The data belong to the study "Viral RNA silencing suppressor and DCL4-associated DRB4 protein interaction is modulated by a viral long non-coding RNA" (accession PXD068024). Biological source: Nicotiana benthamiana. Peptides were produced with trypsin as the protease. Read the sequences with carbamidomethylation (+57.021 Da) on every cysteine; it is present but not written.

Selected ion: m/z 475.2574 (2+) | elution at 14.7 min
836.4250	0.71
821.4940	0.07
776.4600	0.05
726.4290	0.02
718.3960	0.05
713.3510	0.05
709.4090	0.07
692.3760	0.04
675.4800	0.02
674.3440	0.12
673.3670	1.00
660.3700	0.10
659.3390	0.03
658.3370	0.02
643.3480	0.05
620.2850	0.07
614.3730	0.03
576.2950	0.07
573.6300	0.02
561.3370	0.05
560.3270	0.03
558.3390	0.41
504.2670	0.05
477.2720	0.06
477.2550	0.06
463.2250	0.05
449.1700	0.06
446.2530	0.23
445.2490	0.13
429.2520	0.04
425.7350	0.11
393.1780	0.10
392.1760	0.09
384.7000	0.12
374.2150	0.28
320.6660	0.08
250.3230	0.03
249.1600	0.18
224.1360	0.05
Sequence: LYDIAAQR [high]
Elemental formula: C42H68N12O13
Theoretical neutral mass: 948.5029 Da
Cleavages seen: 5 of 7
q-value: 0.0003
Order taken from the database: A6-R8
Fragment matches: {"673.3670": "y6", "836.4250": "y7", "558.3390": "y5", "374.2150": "y3", "249.1600": "a2", "445.2490": "y4", "392.1760": "b3", "576.2950": "b5"}